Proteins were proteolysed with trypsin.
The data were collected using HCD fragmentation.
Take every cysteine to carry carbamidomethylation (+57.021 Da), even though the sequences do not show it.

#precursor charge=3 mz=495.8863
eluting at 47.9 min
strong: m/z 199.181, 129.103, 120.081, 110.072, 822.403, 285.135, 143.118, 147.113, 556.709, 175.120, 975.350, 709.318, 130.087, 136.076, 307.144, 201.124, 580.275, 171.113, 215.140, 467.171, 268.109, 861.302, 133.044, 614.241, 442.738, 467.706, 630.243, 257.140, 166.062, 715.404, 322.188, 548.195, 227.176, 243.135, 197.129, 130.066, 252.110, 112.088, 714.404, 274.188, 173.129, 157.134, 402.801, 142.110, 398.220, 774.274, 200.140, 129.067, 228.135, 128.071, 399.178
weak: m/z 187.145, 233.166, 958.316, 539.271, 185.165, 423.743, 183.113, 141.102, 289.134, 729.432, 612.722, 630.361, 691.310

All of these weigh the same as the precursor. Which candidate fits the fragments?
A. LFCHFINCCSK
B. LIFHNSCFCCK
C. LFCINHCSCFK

Final answer: B, LIFHNSCFCCK. Compare the matched b and y ions: 1 for A, 10 for B and 1 for C.

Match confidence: 99%
Peaks accounted for: imm. H at 110.07; imm. F at 120.08; y1-H2O at 129.10; y1-NH3 at 130.09; imm. C(cam) at 133.04; y1 at 147.11; a2 at 199.18; b2 at 227.18; y2-H2O at 289.13; y2 at 307.14; int. IFH at 398.22; int. FHN at 399.18; y3 at 467.17; y8-NH3^2+ at 548.20; y8^2+ at 556.71; y4 at 614.24; y9^2+ at 630.24; y5 at 774.27; y6 at 861.30; y7-NH3 at 958.32; y7 at 975.35